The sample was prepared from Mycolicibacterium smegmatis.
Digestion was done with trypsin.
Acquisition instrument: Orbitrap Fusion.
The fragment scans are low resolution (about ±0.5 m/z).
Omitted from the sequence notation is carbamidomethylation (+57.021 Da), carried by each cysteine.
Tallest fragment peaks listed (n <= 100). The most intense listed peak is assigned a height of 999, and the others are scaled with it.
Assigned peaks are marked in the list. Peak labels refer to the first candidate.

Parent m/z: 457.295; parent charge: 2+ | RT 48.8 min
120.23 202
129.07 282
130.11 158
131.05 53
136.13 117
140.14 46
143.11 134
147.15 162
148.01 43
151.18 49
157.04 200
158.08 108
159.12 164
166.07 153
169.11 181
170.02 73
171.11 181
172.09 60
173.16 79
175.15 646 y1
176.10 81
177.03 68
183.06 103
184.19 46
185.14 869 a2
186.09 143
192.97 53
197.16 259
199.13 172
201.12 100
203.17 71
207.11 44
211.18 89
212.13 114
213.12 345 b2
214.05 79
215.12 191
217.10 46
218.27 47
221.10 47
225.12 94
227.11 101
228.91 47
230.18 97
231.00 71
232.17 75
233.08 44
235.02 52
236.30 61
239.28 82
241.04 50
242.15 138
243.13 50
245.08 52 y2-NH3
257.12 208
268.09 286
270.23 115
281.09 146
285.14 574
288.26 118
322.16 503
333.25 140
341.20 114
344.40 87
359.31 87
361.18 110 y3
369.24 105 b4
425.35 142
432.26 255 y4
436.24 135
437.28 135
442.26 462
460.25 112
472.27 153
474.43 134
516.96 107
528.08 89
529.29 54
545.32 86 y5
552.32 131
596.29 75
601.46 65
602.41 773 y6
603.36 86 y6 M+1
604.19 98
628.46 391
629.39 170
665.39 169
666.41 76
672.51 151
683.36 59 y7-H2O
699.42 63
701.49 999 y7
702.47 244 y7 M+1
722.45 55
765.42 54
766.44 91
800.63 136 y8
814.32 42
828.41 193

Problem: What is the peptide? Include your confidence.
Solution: LVVGLAVSR
Estimated confidence: 99%

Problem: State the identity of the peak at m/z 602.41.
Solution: The m/z 602.41 peak is y6, meaning the last 6 residues (GLAVSR), charge 1+.

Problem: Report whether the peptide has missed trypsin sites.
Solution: The peptide contains none.

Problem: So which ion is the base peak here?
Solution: The peak at m/z 701.49 is y7: the last 7 residues (VGLAVSR), charge 1+.